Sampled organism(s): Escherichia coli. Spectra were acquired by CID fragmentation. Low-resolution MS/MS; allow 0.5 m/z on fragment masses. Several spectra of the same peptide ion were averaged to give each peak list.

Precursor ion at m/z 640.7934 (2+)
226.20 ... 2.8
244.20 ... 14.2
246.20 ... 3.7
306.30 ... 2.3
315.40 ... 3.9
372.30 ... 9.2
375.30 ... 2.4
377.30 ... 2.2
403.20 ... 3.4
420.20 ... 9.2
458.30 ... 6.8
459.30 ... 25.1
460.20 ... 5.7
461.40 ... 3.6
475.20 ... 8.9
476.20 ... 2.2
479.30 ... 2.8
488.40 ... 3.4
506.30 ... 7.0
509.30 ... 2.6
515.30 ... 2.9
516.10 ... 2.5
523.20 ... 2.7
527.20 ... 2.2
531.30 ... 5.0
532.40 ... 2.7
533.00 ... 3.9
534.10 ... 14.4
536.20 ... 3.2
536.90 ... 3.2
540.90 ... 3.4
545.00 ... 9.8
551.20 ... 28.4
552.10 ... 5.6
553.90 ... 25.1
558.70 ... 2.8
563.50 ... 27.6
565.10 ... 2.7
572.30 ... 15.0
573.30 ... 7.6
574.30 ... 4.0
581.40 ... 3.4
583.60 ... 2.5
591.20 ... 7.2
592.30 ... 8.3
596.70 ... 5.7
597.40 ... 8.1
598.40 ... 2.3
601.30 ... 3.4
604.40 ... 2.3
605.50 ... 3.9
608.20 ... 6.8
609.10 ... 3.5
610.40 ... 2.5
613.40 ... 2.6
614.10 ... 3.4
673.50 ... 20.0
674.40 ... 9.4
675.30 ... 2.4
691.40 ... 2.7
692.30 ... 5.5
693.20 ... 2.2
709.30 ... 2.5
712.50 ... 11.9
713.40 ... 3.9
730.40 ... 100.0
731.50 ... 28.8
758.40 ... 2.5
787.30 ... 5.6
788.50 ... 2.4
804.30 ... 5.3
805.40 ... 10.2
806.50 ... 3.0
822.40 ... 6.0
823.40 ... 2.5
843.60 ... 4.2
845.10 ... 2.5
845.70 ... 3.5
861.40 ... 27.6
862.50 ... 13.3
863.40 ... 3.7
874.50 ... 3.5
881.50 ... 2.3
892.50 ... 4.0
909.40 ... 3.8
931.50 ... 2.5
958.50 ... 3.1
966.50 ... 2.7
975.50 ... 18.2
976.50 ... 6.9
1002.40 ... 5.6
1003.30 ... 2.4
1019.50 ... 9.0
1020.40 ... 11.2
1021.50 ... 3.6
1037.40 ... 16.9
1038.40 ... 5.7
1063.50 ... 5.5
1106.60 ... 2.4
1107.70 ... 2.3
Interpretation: ACMNMGTLSGAPK, probability 99%
Modified residues: none; Calculated monoisotopic mass: 1279.5723 Da; Matched intensity: 69%; Cleavages seen: 10 of 12; Protein's organism: Escherichia coli
Assigned peaks:
226.20 y2-18
244.20 y2
372.30 y4
403.20 b4-17
420.20 b4
459.30 y5
460.20 y5 iso1
523.20 a5
534.10 b5-17
545.00 y11-18(2+)
551.20 b5
552.10 b5 iso1
553.90 y11(2+)
572.30 y6
591.20 b6-17
608.20 b6
609.10 b6 iso1
673.50 y7
674.40 y7 iso1
692.30 b7-17
693.20 b7-17 iso1
709.30 b7
712.50 y8-18
730.40 y8
731.50 y8 iso1
804.30 b8-18
805.40 b8-17
806.50 b8-17 iso1
822.40 b8
823.40 b8 iso1
861.40 y9
862.50 y9 iso1
909.40 b9
958.50 y10-17
966.50 b10
975.50 y10
976.50 y10 iso1
1019.50 b11-18
1020.40 b11-17
1021.50 b11-17 iso1
1037.40 b11
1038.40 b11 iso1
1106.60 y11